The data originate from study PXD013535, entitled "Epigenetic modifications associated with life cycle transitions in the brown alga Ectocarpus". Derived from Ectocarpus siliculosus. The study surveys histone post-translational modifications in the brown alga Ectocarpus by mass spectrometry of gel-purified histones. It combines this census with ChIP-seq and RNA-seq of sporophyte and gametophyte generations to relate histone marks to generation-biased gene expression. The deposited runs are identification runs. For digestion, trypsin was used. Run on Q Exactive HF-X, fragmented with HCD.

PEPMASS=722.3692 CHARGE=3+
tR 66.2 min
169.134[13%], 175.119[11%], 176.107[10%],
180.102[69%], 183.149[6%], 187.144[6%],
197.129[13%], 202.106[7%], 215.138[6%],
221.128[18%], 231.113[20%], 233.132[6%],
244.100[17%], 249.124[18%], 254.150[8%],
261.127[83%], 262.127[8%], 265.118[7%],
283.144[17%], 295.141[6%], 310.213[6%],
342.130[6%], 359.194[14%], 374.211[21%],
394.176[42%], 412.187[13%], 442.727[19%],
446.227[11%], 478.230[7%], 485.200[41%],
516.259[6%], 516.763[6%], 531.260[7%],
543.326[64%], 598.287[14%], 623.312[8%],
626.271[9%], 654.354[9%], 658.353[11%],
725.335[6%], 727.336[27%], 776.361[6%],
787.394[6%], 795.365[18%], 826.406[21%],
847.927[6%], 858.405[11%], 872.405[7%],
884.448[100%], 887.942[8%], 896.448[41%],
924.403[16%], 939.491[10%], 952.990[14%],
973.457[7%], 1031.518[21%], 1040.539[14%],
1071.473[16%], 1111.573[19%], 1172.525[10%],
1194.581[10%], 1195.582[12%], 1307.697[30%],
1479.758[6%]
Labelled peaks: 180.102 y3 2+, 197.129 b2-CH4SO, 233.132 a2, 261.127 b2, 310.213 b3-CH4SO, 359.194 y3, 374.211 b3, 446.227 y4, 485.200 int. PSQGD, 654.354 y13 2+, 727.336 y7, 826.406 y8, 847.927 y17 2+, 858.405 b8, 887.942 y18-NH3 2+, 896.448 y18 2+, 939.491 y9, 952.990 y19 2+, 1040.539 y10, 1111.573 y11, 1307.697 y13, 1479.758 y15
Peptide call: LM[+15.9949]LPSQGDPVATLVGSHSPDK
Confidence: high, 99%
Elemental formula: C93H153N25O32S; Theoretical neutral mass: 2164.0834 Da; Precursor error: +1.1 ppm; Intensity explained: 43%; Bond coverage: 12 of 20; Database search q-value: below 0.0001; Protein match: Uncharacterized protein (Esi_0008_0242, D7G778); Protein positions: 183-203; Species: Ectocarpus siliculosus
Likely interfering peptide: GTLTFEGDATFER [z=2] - 175.119 y1, 623.312 y5, 795.365 y7, 924.403 y8, 1071.473 y9, 1172.525 y10